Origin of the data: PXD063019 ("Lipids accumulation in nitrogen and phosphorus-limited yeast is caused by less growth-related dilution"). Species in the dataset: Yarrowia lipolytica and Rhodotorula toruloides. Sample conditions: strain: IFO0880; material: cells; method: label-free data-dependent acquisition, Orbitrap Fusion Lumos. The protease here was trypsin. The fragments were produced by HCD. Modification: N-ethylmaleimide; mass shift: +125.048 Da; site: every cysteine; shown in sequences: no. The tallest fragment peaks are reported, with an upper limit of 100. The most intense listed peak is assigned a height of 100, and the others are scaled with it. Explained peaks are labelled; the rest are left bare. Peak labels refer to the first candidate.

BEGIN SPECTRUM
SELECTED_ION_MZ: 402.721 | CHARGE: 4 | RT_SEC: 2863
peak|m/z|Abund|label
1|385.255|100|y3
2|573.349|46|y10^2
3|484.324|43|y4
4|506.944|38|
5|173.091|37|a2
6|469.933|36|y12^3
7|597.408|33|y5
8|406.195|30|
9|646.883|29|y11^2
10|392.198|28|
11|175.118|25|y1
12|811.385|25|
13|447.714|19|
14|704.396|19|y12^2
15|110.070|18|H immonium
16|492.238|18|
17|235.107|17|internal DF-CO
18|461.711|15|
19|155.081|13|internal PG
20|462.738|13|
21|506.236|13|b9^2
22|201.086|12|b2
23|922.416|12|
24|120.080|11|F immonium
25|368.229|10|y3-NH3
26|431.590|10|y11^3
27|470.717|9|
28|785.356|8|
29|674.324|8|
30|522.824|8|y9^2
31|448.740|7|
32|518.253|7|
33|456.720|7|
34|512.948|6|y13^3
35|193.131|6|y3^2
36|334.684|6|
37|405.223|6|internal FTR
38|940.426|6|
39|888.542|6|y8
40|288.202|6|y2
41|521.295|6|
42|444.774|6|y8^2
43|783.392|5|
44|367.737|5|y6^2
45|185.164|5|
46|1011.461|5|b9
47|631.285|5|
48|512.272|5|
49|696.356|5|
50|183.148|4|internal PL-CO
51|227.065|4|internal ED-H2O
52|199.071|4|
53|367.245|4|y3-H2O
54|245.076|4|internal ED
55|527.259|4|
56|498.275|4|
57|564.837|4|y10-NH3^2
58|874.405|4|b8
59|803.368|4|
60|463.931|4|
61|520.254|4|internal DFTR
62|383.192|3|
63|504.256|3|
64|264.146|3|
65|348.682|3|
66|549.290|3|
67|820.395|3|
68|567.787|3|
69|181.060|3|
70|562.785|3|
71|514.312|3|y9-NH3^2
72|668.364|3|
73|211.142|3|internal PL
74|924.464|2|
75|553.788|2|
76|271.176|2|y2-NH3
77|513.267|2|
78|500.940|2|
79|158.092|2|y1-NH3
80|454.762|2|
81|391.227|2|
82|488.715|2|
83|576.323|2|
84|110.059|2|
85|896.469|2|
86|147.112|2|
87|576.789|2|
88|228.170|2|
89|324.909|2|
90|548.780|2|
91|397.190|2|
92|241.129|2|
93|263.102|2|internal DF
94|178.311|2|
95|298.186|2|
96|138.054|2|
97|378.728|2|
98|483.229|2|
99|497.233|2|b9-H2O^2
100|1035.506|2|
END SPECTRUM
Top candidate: AEDFTRPGHLVPLR
Match probability: 0.99
Next best: n/a
Modified residues: none | Elemental formula: C72H114N22O20 | Share of listed intensity explained: 60% | Stretches of unproven order: P7-G8